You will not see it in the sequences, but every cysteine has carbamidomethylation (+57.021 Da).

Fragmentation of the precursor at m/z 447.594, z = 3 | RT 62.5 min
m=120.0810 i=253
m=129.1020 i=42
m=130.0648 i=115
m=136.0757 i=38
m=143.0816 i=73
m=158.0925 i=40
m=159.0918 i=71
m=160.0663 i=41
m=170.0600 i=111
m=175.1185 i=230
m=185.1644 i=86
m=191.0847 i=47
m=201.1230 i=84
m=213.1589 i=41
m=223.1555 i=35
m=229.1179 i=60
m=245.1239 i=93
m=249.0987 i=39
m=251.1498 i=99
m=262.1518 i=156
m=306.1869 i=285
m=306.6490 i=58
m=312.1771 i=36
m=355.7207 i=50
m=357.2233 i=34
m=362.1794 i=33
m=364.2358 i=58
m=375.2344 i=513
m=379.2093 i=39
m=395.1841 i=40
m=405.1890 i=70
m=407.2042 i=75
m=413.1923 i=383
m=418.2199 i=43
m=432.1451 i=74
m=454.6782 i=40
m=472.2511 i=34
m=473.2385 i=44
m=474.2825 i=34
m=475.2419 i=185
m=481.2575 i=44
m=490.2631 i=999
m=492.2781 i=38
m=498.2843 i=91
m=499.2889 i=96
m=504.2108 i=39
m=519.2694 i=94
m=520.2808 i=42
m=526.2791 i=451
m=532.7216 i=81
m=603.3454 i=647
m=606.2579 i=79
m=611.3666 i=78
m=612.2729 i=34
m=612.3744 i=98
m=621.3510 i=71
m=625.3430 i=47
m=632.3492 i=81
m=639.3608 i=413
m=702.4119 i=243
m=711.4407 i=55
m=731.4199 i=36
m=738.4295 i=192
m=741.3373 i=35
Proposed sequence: FQHLIVLDLSR 99%
Modified residues: none | Molecular formula: C62H101N17O16 | Share of listed intensity explained: 69% | Bonds covered: 8 of 10 | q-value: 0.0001 | Protein match: Leucine-rich repeat-containing protein 39 (Lrrc39, Q8BGI7) | Organism: Mus musculus
Peaks accounted for: 490.2631 y4, 603.3454 y5, 375.2344 y3, 526.2791 b4, 639.3608 b5, 413.1923 b3, 120.0810 imm. F, 702.4119 y6, 175.1185 y1, 738.4295 b6, 262.1518 y2, 251.1498 internal-HL, 245.1239 y2-NH3, 498.2843 a4, 185.1644 internal-IV-CO, 201.1230 internal-LS, 611.3666 a5, 621.3510 b5-H2O, 229.1179 internal-LD, 364.2358 internal-HLI, 473.2385 y4-NH3, 213.1589 internal-IV, 395.1841 b3-H2O, 158.0925 y1-NH3, 379.2093 internal-QHL, 223.1555 internal-HL-CO, 357.2233 y3-H2O, 472.2511 y4-H2O

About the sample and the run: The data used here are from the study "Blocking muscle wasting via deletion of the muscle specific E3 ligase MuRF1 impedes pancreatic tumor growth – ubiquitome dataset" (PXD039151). The biological source of the sample is Mus musculus. Recorded for this sample: material: tibialis anterior muscle (pooled); extract: diGly (K-ε-GG) ubiquitin remnant peptide enrichment. The enzyme used for digestion was trypsin. The spectra come from Orbitrap Fusion Lumos, and fragmentation was by HCD.